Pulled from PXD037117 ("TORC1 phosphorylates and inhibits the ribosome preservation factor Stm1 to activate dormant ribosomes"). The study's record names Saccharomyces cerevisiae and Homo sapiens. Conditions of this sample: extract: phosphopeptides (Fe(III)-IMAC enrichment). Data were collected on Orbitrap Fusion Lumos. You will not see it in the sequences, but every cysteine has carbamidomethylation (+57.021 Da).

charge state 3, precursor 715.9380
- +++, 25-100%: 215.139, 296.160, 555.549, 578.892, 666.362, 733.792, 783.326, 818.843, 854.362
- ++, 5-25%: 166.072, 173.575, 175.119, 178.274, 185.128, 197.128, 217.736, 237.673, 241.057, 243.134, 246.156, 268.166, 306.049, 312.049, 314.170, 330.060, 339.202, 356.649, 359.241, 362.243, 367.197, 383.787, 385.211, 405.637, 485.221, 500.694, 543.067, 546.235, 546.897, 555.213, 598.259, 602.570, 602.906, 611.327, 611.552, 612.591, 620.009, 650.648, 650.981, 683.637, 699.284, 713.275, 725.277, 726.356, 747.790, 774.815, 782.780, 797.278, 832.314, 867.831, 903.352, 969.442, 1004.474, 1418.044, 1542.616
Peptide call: ELAAVS[Phospho]S[Phospho]DEDNEDHDIAR
How sure: 99%
Modifications: phosphorylation on S6 and phosphorylation on S7
Elemental formula: C79H126N24O42P2
Precursor mass error: -0.7 ppm
Matched intensity: 30%
Bond coverage: 9 of 17
Measured neutral mass: 2144.792 Da
Residues whose order the peaks leave open: E1-L2, V5-D10, N11-E12, H14-D15
Labelled peaks:
| m/z | ion |
|---|---|
| 175.119 | y1 |
| 246.156 | y2 |
| 359.241 | y3 |
| 611.327 | y5 |
| 726.356 | y6 |
| 969.442 | y8 |
| 485.221 | y8^2 |
| 611.552 | y15^3 |
| 243.134 | b2 |
| 314.170 | b3 |
| 385.211 | b4 |
| 598.259 | y10-18^2 |
| 699.284 | y12-98^2 |
| 782.780 | y13-98^2 |
| 832.314 | y14-98^2 |
| 867.831 | y15-98^2 |
| 903.352 | y16-98^2 |
| 296.160 | b3-18 |
| 367.197 | b4-18 |
| 215.139 | a2 |